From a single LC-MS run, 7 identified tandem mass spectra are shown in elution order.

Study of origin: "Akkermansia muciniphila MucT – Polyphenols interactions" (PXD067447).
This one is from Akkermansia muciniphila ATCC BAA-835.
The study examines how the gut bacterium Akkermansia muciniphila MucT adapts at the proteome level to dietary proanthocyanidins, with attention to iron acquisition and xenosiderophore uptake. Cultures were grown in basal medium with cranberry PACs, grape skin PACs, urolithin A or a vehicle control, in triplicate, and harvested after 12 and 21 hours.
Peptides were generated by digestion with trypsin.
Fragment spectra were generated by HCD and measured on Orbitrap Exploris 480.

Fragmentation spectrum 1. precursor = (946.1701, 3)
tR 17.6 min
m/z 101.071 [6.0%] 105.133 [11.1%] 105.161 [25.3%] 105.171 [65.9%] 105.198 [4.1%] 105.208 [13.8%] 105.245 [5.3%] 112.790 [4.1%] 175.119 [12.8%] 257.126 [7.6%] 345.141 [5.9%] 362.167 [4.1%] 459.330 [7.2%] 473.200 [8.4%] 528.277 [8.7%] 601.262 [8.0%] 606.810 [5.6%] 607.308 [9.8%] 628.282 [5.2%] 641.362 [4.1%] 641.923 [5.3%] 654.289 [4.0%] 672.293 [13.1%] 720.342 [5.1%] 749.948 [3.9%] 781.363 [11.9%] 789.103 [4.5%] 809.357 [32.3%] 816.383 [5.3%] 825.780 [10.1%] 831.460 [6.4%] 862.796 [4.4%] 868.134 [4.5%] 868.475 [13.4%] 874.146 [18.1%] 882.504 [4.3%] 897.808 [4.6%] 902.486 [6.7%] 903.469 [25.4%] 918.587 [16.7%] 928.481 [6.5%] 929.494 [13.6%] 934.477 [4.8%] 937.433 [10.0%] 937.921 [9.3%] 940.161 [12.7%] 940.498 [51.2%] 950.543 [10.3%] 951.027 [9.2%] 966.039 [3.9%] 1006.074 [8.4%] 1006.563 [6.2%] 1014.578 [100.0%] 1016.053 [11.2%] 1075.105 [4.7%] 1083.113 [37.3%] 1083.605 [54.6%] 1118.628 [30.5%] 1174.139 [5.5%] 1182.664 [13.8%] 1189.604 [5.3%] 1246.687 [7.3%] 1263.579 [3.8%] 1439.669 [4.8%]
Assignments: immonium Q 101.071, internal-QQ 257.126, b3 345.141, y4 459.330, b4 473.200, b5 601.262, y11²⁺ 641.923, b6-H2O 654.289, b6 672.293, y13²⁺ 749.948, a7 781.363, b7 809.357, y22³⁺ 831.460, y23³⁺ 874.146, parent-H2O³⁺ 940.161, parent-NH3³⁺ 940.498, y17²⁺ 966.039, y18-NH3²⁺ 1006.074, y18²⁺ 1014.578, y19²⁺ 1083.113, y20²⁺ 1118.628, y21-NH3²⁺ 1174.139, y21²⁺ 1182.664, b21²⁺ 1189.604, y22²⁺ 1246.687
Putative peptide: SEQQQAHPTTTESELIAVRRDKLAK
Est. probability: 90%
Mass error: +1.6 ppm
Protein: Lysine--tRNA ligase (lysS, B2UQ97)
Measured neutral mass: 2835.488 Da

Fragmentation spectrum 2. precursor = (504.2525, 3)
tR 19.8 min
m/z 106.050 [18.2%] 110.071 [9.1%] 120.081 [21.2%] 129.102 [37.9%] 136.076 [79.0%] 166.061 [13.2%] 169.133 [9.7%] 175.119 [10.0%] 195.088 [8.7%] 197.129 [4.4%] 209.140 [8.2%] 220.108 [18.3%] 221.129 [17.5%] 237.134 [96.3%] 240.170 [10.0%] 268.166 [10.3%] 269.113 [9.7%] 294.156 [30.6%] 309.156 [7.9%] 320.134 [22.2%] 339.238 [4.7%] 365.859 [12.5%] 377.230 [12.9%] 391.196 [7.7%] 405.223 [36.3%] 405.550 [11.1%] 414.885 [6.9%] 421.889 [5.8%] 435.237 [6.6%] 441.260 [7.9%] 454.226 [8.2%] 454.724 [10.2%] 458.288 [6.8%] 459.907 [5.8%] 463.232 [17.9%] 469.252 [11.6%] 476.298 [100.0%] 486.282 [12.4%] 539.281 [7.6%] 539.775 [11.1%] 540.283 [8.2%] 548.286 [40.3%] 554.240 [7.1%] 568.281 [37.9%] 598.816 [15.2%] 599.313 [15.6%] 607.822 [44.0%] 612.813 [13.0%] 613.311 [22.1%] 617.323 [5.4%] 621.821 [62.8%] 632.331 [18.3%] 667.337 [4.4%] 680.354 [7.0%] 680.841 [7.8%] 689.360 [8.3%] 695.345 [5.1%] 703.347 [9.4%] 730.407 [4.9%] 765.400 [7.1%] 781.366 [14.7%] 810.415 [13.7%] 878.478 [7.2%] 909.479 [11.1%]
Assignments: y1 106.050, immonium F 120.081, immonium Y 136.076, y2 269.113, b7-H2O²⁺ 454.226, b7-NH3²⁺ 454.724, b7²⁺ 463.232, b9-H2O²⁺ 539.281, b9-NH3²⁺ 539.775, b9²⁺ 548.286, y5-H2O 568.281, b10-H2O²⁺ 612.813, b10-NH3²⁺ 613.311, b10²⁺ 621.821, b11²⁺ 703.347
Putative peptide: RRDREPDIGFYS
Est. probability: 90%
Mass error: +2.1 ppm
Protein: Uncharacterized protein (Amuc_1936, B2UNN3)
Measured neutral mass: 1509.736 Da

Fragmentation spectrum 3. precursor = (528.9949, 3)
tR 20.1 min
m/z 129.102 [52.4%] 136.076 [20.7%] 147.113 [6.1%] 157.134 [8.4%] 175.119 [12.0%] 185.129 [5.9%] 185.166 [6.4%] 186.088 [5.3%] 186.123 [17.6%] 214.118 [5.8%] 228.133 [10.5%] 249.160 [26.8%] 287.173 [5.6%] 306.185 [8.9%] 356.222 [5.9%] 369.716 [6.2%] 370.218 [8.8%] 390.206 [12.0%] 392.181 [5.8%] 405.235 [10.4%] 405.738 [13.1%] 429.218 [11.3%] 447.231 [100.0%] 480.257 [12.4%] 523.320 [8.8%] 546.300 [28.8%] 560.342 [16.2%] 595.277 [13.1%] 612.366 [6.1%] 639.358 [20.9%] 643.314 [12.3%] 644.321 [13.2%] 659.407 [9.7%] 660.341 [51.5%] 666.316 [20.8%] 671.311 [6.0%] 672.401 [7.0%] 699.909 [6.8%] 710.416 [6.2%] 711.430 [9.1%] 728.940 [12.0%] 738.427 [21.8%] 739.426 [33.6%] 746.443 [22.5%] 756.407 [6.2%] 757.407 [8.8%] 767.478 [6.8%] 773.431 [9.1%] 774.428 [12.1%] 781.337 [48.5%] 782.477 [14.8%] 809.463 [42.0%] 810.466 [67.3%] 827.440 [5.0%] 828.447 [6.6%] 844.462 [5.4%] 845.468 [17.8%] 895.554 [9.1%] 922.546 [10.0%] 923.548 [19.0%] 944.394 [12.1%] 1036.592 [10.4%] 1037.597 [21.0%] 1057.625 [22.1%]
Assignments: y1-H2O 129.102, y1 147.113, parent-NH3³⁺ 523.320, y6 560.342, y7 659.407, y14²⁺ 672.401, b15-NH3²⁺ 711.430, y15²⁺ 728.940, y8 746.443, y11 1057.625
Putative peptide: KLTGKPTISVGSVGLK
Est. probability: 90%
Mass error: +1.2 ppm
Protein: NADH:flavin oxidoreductase/NADH oxidase (Amuc_1951, B2UNP8)
Measured neutral mass: 1583.963 Da
Apparently also in the isolation window: ANSRPIVALNVGSQR, charge 3, m/z 527.97; its peaks: y1 175.119, b2 186.088, b4 429.218, y4 447.231, y5 546.300, b6 639.358, y6 660.341, b7 738.427, y7 773.431, b8 809.463, y8 844.462, b9 922.546, b10 1036.592

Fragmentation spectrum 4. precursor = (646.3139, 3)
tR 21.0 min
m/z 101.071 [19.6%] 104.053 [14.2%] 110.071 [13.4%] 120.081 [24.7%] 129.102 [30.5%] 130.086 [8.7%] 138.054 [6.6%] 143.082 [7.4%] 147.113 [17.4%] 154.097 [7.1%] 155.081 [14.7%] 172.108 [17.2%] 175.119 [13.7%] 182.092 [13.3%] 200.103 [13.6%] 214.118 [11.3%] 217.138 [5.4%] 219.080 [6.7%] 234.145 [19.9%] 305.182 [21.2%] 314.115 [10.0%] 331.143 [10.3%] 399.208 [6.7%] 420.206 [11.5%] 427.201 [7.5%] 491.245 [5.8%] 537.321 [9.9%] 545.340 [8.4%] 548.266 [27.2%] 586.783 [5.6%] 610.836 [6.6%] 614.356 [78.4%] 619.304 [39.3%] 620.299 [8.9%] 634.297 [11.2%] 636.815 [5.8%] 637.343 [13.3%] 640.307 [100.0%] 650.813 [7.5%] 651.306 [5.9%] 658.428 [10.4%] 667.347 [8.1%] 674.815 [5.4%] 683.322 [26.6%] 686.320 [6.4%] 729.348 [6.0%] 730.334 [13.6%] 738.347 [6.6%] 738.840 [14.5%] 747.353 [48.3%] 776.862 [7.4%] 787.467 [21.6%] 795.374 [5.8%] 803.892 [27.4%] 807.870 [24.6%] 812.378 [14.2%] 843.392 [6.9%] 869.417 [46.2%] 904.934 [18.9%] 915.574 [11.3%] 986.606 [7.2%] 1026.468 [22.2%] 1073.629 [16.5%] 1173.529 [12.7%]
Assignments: a1 101.071, immonium M 104.053, immonium F 120.081, y1-H2O 129.102, y1-NH3 130.086, y1 147.113, a2 172.108, b2-H2O 182.092, b2 200.103, y2 234.145, y3 305.182, b3-NH3 314.115, b3 331.143, y4 420.206, b4-NH3 427.201, y5 491.245, y6 548.266, b10-H2O²⁺ 586.783, y7 619.304, parent-H2O³⁺ 640.307, b11-H2O²⁺ 650.813, b11-NH3²⁺ 651.306, y13-NH3²⁺ 674.815, y13²⁺ 683.322, b12-H2O²⁺ 686.320, y8-H2O 729.348, y8-NH3 730.334, y14-H2O²⁺ 738.347, y14-NH3²⁺ 738.840, y15-NH3²⁺ 795.374, y15²⁺ 803.892, b15-H2O²⁺ 807.870, b16-H2O²⁺ 843.392, y16²⁺ 869.417, y17²⁺ 904.934, b9-NH3 1026.468, b10-NH3 1173.529
Putative peptide: QAMLQARDEFQAGADASK
Est. probability: 99%
Mass error: +4.6 ppm
Protein: Pantothenate synthetase (panC, B2UND0)
Measured neutral mass: 1935.920 Da
Apparently also in the isolation window: AM[Oxidation]SAKELSALVR, charge 2, m/z 646.36; its peaks: y1 175.119, b2 219.080, y5 545.340, y6 658.428, y7 787.467, y10 1073.629

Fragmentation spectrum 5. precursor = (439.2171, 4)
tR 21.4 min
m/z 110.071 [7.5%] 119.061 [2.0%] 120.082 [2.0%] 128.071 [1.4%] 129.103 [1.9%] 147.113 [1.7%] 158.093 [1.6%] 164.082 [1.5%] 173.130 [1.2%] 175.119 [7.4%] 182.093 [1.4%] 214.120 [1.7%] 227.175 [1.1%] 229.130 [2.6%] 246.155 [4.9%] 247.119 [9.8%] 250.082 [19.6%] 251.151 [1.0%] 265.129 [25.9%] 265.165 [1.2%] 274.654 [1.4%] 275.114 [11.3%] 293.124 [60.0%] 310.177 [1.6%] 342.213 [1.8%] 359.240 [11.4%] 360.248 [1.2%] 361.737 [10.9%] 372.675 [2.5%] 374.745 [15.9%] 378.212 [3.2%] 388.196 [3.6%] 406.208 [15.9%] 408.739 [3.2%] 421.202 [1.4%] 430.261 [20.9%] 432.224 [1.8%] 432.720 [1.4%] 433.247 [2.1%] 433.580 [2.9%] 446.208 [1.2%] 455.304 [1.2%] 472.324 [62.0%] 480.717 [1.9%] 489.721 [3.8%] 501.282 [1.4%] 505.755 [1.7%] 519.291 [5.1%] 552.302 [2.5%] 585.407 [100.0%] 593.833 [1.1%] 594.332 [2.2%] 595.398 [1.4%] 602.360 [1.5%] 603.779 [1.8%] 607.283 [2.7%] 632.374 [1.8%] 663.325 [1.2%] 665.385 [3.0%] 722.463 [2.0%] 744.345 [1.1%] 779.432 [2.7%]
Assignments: immonium H 110.071, immonium F 120.082, y1-H2O 129.103, y1 147.113, y4²⁺ 274.654, b6²⁺ 372.675, y7²⁺ 432.224, b7²⁺ 446.208, b8-H2O²⁺ 480.717, b8²⁺ 489.721, y8²⁺ 505.755, b10²⁺ 603.779, b5 607.283, y5 663.325, b6 744.345
Putative peptide: RDFSTHFSLDNMRK
Est. probability: 90%
Mass error: +1.5 ppm
Protein: 6-phosphogluconate dehydrogenase NAD-binding (Amuc_1944, B2UNP1)
Measured neutral mass: 1752.839 Da

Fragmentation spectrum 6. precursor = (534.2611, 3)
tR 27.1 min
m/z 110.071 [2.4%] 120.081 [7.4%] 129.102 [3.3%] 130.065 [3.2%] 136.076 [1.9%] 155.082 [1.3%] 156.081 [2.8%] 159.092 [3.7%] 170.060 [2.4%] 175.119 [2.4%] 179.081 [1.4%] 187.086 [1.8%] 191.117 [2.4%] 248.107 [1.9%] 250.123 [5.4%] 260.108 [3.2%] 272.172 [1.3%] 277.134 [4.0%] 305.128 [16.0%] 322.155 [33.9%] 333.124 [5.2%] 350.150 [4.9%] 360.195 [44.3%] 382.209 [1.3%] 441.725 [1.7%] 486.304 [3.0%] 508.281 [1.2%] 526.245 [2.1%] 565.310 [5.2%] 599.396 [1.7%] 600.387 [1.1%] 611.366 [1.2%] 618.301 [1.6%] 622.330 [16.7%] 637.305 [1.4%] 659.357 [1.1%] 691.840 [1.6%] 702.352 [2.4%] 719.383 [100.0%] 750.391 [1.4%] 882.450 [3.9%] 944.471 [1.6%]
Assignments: immonium H 110.071, immonium F 120.081, immonium Y 136.076, y1 175.119, a2 191.117, y10²⁺ 618.301, y5 637.305, y11²⁺ 691.840, y6 750.391, y8 944.471
Putative peptide: FAFYQGHLNAYNR
Est. probability: 90%
Mass error: +2.0 ppm
Protein: Glycoside hydrolase family 31 (Amuc_1008, B2UQU9)
Measured neutral mass: 1599.761 Da
Apparently also in the isolation window: WYPGGGIYR, charge 2, m/z 534.77; its peaks: b2 350.150, y5 565.310, y6 622.330, y7 719.383, y8 882.450

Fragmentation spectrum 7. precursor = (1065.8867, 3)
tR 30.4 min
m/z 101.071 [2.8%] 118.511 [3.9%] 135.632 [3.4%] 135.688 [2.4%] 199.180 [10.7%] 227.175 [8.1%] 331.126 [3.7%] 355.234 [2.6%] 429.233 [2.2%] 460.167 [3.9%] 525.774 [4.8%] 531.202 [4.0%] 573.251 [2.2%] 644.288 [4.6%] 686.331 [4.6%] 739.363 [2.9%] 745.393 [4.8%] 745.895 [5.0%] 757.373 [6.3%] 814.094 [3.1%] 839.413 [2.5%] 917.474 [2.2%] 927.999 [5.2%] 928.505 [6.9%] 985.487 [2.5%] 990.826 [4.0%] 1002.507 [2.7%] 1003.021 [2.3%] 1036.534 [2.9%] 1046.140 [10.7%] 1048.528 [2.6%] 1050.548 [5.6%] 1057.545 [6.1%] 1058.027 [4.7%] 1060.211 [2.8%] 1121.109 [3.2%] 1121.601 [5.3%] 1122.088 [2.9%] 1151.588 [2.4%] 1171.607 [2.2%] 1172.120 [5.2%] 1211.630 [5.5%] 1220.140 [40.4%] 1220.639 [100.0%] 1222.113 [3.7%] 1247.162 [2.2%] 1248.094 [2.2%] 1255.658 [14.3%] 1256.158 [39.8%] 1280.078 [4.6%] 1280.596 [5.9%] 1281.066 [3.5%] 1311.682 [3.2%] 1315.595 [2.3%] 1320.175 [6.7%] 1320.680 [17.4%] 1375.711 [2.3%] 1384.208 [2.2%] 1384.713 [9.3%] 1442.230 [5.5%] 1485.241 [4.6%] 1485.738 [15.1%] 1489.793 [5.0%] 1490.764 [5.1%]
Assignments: immonium Q 101.071, a2 199.180, b2 227.175, internal-SDQ 331.126, b4 429.233, internal-SDQE 460.167, y11²⁺ 525.774, b6 686.331, b7-H2O 739.363, b7 757.373, y18²⁺ 927.999, y18²⁺ M+1 928.505, y11 1050.548, parent-NH3³⁺ 1060.211, b21²⁺ 1122.088, y12 1151.588, y23²⁺ 1171.607, y24-NH3²⁺ 1211.630, y24²⁺ 1220.140, y24²⁺ M+1 1220.639, y25-NH3²⁺ 1247.162, y25²⁺ 1255.658, y25²⁺ M+1 1256.158, y26-NH3²⁺ 1311.682, y26²⁺ 1320.175, y26²⁺ M+1 1320.680, y27-NH3²⁺ 1375.711, y27²⁺ 1384.208, y29²⁺ 1485.241, y29²⁺ M+1 1485.738
Putative peptide: LLSDQEAPTLGTDAYRLTVTPQGAHLASGGR
Est. probability: 90%
Mass error: +2.0 ppm
Protein: beta-N-acetylhexosaminidase (Amuc_2019, B2UP58)
Measured neutral mass: 3194.638 Da